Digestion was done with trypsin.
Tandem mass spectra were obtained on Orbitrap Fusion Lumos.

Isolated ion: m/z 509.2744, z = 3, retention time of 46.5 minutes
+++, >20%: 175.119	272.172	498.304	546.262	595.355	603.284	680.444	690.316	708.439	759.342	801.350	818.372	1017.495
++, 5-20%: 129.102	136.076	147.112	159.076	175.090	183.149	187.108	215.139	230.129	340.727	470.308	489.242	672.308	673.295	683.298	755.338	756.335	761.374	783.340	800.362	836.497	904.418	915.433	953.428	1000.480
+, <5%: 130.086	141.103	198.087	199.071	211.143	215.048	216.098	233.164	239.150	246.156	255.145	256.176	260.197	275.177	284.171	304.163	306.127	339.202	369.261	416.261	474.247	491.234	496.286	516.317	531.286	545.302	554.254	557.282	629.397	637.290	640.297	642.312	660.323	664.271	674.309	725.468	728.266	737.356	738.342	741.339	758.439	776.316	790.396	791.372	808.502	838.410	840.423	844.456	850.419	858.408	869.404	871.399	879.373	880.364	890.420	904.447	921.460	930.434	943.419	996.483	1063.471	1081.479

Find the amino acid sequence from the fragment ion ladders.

Taking the precursor at m/z 509.2744 with its charge of 3+, we get a neutral mass of 1524.801 Da.

From the C-terminus, the y series, with water plus one proton (19.018) as its origin:
y1 175.119: +156.101 = R
y2 304.163: +129.044 = E
y4 489.242: +185.079 = a gap, perhaps A + N, or G + Q
y5 546.262: +57.020 = G
y6 603.284: +57.022 = G
y7 690.316: +87.032 = S
y8 818.372: +128.056 = Q
From the last y ion to the whole peptide (MH+): 707.44 = residues left unassigned

b series | from N-terminus | start H+ (1.007):
b2 256.176: +255.169 = a gap, perhaps R + V
b3 369.261: +113.085 = L/I
b4 498.304: +129.043 = E
b5 595.355: +97.051 = P
b6 708.439: +113.084 = L/I
b7 836.497: +128.058 = Q

Result: {255.169}LEPLQSGG{185.079}ER, incomplete where a mass is shown. Leu and Ile weigh the same, so both are written L.

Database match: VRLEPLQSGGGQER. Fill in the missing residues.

255.169 Da is VR, whose residues add up to 255.170.
185.079 Da is GQ, whose residues add up to 185.080.
Whole peptide: calculated 1524.801 Da, measured 1524.801.

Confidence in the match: 99%
Peak labels: {"y1": 175.119, "internal-PL-28": 183.149, "internal-QS-18": 198.087, "internal-PL": 211.143, "internal-QS": 216.098, "b2-17": 239.150, "b2": 256.176, "y2": 304.163, "internal-PLQ": 339.202, "b3": 369.261, "a4": 470.308, "y4": 489.242, "internal-RLEP": 496.286, "b4": 498.304, "y5": 546.262, "b5": 595.355, "y6": 603.284, "y7-18": 672.308, "y7-17": 673.295, "a6": 680.444, "y7": 690.316, "b6": 708.439, "y8-18": 800.362, "y8-17": 801.350, "a7": 808.502, "y8": 818.372, "b7": 836.497}